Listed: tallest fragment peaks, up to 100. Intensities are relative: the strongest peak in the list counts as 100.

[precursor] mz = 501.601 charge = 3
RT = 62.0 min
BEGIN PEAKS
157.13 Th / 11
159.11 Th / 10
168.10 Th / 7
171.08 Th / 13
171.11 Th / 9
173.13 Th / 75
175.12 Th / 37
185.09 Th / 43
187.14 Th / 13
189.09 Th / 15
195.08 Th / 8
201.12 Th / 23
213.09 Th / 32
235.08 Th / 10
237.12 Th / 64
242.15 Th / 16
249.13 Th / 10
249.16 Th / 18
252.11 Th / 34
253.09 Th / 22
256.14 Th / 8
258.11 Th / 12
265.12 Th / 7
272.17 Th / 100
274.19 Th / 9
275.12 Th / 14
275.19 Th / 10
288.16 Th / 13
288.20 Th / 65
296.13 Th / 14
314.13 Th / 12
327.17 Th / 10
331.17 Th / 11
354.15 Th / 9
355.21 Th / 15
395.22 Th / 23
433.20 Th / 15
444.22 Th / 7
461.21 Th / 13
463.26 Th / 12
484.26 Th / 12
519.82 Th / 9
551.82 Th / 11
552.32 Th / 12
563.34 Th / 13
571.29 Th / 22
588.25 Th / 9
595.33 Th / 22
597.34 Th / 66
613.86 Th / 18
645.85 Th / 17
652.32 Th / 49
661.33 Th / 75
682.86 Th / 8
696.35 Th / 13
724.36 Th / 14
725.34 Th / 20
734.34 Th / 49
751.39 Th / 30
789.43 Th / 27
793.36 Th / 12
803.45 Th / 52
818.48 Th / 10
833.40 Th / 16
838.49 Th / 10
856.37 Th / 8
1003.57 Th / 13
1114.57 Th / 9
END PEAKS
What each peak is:
* 175.12 = y1
* 185.09 = a2
* 195.08 = b2-H2O
* 213.09 = b2
* 288.20 = y2
* 296.13 = b3-H2O
* 314.13 = b3
* 331.17 = y5^2
* 395.22 = y6^2
* 519.82 = y9-CH4SO^2
* 551.82 = y9^2
* 552.32 = y9^2 iso1
* 563.34 = y10-CH4SO^2
* 595.33 = y10^2
* 597.34 = y5-CH4SO
* 613.86 = y11-CH4SO^2
* 645.85 = y11^2
* 661.33 = y5
* 696.35 = b7-H2O
* 789.43 = y6
* 1003.57 = y8
Likeliest peptide: DPTSVTLKPM[Oxidation]EIR (confidence 99%)
Elemental formula: C64H111N17O22S
Backbone bonds with an ion: 8 of 12
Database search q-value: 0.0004
Observed mass: 1501.781 Da
Order not shown by the fragments: D1-P2, T6-L7, P9-E11

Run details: Source organism: Mus musculus. Cleaved with trypsin. Instrument = Orbitrap Exploris 480; fragmentation = HCD.